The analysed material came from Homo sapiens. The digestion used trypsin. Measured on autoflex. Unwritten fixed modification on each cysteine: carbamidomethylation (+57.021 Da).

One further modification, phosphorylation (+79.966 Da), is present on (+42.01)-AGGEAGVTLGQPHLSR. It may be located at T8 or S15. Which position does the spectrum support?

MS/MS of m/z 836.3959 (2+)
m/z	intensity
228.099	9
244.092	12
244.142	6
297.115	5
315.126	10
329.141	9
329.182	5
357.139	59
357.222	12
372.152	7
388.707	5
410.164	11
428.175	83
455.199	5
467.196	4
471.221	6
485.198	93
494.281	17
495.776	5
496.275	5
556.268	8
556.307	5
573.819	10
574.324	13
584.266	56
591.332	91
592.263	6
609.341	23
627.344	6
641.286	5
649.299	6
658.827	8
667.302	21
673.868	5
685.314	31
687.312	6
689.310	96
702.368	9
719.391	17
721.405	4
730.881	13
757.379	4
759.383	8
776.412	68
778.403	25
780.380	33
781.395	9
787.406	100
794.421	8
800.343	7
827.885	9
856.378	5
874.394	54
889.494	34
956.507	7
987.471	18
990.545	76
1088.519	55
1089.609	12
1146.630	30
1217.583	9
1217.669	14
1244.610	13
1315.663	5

A fit to b8 at 685.314, y5 at 689.310 and y7 at 874.394 is obtained with S15 and not with T8. Assigned site S15: (+42.01)-AGGEAGVTLGQPHLS(+79.97)R.

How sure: 0.99
Ion assignments:
| m/z | ion |
|---|---|
| 228.099 | b3 |
| 244.092 | int GGE |
| 244.142 | y2-H3PO4 |
| 315.126 | int GGEA |
| 329.182 | int AGVT |
| 357.139 | b4 |
| 357.222 | y3-H3PO4 |
| 410.164 | b5-H2O |
| 428.175 | b5 |
| 455.199 | y3 |
| 467.196 | b6-H2O |
| 485.198 | b6 |
| 494.281 | y4-H3PO4 |
| 495.776 | y9-H3PO4++ |
| 496.275 | y9-H3PO4++ iso1 |
| 556.268 | a7 |
| 573.819 | y11-H3PO4++ |
| 574.324 | y11-H3PO4++ iso1 |
| 584.266 | b7 |
| 591.332 | y5-H3PO4 |
| 592.263 | y4 |
| 609.341 | y12-H3PO4++ |
| 667.302 | b8-H2O |
| 673.868 | y13-H3PO4++ |
| 685.314 | b8 |
| 689.310 | y5 |
| 702.368 | y14-H3PO4++ |
| 719.391 | y6-H3PO4 |
| 730.881 | y15-H3PO4++ |
| 776.412 | y7-H3PO4 |
| 780.380 | b9-H2O |
| 787.406 | precursor-H3PO4++ |
| 800.343 | y6-NH3 |
| 827.885 | precursor-NH3++ |
| 856.378 | y7-H2O |
| 874.394 | y7 |
| 889.494 | y8-H3PO4 |
| 987.471 | y8 |
| 990.545 | y9-H3PO4 |
| 1088.519 | y9 |
| 1089.609 | y10-H3PO4 |
| 1146.630 | y11-H3PO4 |
| 1217.583 | b13 |
| 1217.669 | y12-H3PO4 |
| 1244.610 | y11 |
| 1315.663 | y12 |